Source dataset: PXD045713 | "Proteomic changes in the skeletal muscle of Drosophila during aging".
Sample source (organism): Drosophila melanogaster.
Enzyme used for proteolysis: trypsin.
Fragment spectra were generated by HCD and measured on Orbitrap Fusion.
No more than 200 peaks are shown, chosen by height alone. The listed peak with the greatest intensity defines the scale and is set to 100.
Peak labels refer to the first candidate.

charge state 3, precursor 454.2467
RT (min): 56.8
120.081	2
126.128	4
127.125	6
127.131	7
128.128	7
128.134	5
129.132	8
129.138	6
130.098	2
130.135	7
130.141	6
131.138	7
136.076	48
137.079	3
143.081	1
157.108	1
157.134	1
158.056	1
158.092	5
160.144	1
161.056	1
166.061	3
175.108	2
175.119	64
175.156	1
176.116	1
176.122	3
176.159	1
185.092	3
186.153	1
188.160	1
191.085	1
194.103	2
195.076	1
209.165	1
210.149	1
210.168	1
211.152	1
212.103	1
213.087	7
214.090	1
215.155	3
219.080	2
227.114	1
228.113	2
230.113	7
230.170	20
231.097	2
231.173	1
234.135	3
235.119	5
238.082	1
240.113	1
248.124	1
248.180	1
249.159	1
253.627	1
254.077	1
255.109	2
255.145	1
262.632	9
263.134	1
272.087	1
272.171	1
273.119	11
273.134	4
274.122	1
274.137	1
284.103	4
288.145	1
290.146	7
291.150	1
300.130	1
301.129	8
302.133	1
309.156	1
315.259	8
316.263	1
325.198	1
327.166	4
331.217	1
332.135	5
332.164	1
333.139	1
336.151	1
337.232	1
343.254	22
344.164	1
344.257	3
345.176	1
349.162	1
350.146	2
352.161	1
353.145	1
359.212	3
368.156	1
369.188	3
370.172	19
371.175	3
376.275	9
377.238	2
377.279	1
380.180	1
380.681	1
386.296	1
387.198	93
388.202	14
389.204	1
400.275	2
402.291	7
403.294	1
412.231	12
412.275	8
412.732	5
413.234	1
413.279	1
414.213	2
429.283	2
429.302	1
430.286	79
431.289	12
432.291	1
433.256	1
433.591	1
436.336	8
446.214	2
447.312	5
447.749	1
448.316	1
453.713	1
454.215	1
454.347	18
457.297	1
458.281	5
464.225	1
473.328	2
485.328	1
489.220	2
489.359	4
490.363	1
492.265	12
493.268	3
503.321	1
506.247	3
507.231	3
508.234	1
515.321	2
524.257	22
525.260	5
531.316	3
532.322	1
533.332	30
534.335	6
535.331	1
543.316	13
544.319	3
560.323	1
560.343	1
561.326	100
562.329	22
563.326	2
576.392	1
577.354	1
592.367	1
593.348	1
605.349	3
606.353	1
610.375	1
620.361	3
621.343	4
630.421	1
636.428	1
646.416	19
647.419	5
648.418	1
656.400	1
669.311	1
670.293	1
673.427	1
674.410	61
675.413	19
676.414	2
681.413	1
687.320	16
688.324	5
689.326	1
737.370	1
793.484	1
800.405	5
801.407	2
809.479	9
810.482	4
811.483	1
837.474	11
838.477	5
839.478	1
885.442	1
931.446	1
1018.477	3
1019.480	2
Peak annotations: 175.119 -> y1+; 290.146 -> y2+; 387.198 -> y3+; 194.103 -> y3++; 524.257 -> y4+; 262.632 -> y4++; 687.320 -> y5+; 344.164 -> y5++; 800.405 -> y6+; 931.446 -> y7+; 1018.477 -> y8+; 343.254 -> b1+; 430.286 -> b2+; 561.326 -> b3+; 674.410 -> b4+; 837.474 -> b5+; 157.108 -> y1-H2O+; 158.092 -> y1-NH3+; 273.119 -> y2-NH3+; 369.188 -> y3-H2O+; 370.172 -> y3-NH3+; 506.247 -> y4-H2O+; 507.231 -> y4-NH3+; 253.627 -> y4-H2O++; 669.311 -> y5-H2O+; 670.293 -> y5-NH3+; 412.275 -> b2-H2O+; 543.316 -> b3-H2O+; 656.400 -> b4-H2O+; 315.259 -> a1+; 402.291 -> a2+; 533.332 -> a3+; 646.416 -> a4+; 809.479 -> a5+; 185.092 -> int(PD-CO); 191.085 -> int(SM-CO); 213.087 -> int(PD); 219.080 -> int(SM); 235.119 -> int(HP); 273.134 -> int(YH-CO); 301.129 -> int(YH); 332.164 -> int(SML); 350.146 -> int(HPD); 414.213 -> int(LYH); 136.076 -> imm Y; 230.170 -> intact tag; 126.128 -> reporter ion; 127.125 -> reporter ion; 127.131 -> reporter ion; 128.128 -> reporter ion; 128.134 -> reporter ion; 129.132 -> reporter ion; 129.138 -> reporter ion; 130.135 -> reporter ion; 130.141 -> reporter ion; 131.138 -> reporter ion; 137.079 -> imm Y iso1; 176.122 -> y1+ iso1; 214.090 -> int(PD) iso1; 231.173 -> intact tag iso1; 263.134 -> y4++ iso1; 274.122 -> y2-NH3+ iso1; 274.137 -> int(YH-CO) iso1; 291.150 -> y2+ iso1; 302.133 -> int(YH) iso1; 316.263 -> a1+ iso1; 344.257 -> b1+ iso1; 371.175 -> y3-NH3+ iso1; 388.202 -> y3+ iso1; 389.204 -> y3+ iso2; 403.294 -> a2+ iso1; 413.279 -> b2-H2O+ iso1; 431.289 -> b2+ iso1; 432.291 -> b2+ iso2; 508.234 -> y4-NH3+ iso1; 525.260 -> y4+ iso1; 534.335 -> a3+ iso1; 544.319 -> b3-H2O+ iso1; 562.329 -> b3+ iso1; 647.419 -> a4+ iso1; 648.418 -> a4+ iso2; 675.413 -> b4+ iso1; 676.414 -> b4+ iso2; 688.324 -> y5+ iso1; 689.326 -> y5+ iso2; 801.407 -> y6+ iso1; 810.482 -> a5+ iso1; 811.483 -> a5+ iso2; 838.477 -> b5+ iso1; 839.478 -> b5+ iso2; 1019.480 -> y8+ iso1
Putative peptide: (tmt)-LSMLYHPDR
Probability: 99%
Runners-up: nothing close
Modifications: a TMT 6/10/11-plex tag on the N-terminus
Formula: C58[13C]4H98N15[15N]O16S
Calculated mass: 1359.7172 Da
Bonds covered: 8 of 8
Protein match: LD38634p (anon-WO0118547.426, Q9VHW5)
Measured neutral mass: 1359.718 Da
Order taken from the database: none